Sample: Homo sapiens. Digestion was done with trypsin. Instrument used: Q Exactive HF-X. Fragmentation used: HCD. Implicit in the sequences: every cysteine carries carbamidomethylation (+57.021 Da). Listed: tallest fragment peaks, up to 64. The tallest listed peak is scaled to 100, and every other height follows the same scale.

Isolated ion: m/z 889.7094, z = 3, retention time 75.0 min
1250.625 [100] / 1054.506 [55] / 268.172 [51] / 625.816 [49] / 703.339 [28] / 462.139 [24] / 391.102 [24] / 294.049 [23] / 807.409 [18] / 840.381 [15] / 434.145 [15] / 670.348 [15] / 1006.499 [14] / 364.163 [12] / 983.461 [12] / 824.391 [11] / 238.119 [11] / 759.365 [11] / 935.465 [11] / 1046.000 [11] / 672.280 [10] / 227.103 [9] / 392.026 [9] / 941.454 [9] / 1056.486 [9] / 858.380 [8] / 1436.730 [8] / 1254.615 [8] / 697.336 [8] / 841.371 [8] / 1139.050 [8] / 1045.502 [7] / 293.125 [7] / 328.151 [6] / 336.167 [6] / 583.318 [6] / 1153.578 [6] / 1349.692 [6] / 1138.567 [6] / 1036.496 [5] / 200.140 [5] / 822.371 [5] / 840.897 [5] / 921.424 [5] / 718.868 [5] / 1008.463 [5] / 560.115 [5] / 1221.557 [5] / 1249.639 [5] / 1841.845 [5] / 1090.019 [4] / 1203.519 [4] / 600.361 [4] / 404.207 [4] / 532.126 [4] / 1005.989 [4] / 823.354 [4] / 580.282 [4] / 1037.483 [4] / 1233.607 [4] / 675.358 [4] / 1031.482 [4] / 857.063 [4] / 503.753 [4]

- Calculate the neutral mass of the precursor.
  The m/z less the proton mass (1.00728), all multiplied by 3, is 2666.106 Da.

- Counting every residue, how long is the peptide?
  It has 24 residues.

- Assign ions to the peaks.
  y2 +SR[Label:13C(6)] 268.17; y5 +SLD 583.32; y6 +S 670.35; y7 +H 807.41; y7 2+ 404.21; y8 +Q 935.47; y9 +A 1006.50; y9 2+ 503.75; y10 +F 1153.58; y11 +P 1250.63; y11 2+ 625.82; y12 +V 1349.69; y12 2+ 675.36; y13 +S 1436.73; y13 2+ 718.87; y17 2+ 941.45; y18 2+ +E 1005.99; y19 2+ +P 1054.51; y20 2+ +A 1090.02; y21 2+ +P 1138.57; y21 3+ 759.37; b3 +S[Phospho]GS[Phospho] 392.03; b5 +PA 560.12; y11-NH3 1233.61; y19-H2O 2+ 1045.50; y19-NH3 2+ 1046.00; b3-H3PO4 294.05; b4-H3PO4 391.10; b5-H3PO4 462.14; a5 532.13; precursor-H3PO4 3+ 857.06; int. PE 227.10; int. PET 328.15; int. PETTNE 672.28

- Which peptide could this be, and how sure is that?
  S[Phospho]GS[Phospho]PAPETTNESVPFAQHSSLDSR[Label:13C(6)]
Confidence in the match: 0.99